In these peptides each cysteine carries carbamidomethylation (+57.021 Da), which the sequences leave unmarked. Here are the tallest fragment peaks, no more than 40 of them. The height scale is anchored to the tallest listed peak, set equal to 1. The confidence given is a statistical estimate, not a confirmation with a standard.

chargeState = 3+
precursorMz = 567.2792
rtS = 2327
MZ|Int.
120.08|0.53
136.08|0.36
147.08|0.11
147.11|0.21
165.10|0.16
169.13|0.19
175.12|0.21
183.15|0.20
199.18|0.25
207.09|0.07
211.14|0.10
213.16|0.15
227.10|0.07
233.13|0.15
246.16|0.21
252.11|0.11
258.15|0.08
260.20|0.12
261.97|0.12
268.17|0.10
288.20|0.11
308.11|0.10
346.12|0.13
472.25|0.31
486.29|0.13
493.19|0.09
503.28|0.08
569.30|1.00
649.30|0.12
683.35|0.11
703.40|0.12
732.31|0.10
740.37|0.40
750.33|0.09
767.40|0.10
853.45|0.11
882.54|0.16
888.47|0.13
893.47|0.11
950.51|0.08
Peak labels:
mz,ion
175.12,y1
246.16,y2
472.25,y4
569.30,y5
683.35,y6
740.37,y7
853.45,y8
950.51,y9
308.11,b2
493.19,b4
750.33,b7
732.31,b7-H2O
183.15,internal-PL-CO
211.14,internal-PL
227.10,internal-PE
258.15,internal-LGS
268.17,internal-PLG
346.12,internal-CGQ
120.08,imm(F)
Peptide call: FCGQLGSPLGNPPEAR
ID confidence: confident, 99%
Modified residues: only the fixed ones; Share of listed intensity explained: 57%; Cleavages seen: 10 of 15; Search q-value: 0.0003

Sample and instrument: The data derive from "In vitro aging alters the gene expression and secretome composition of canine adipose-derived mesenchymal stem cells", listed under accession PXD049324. Origin (species): Canis lupus familiaris. The sample: strain: adipose-derived mesenchymal stem cells; material: secretome (conditioned culture medium); health: healthy donor; medium: serum-free DMEM low glucose, 48 h; extract: TCA/deoxycholate protein precipitation, trypsin digest. Peptides were produced with trypsin as the protease. Measured on Q Exactive Plus.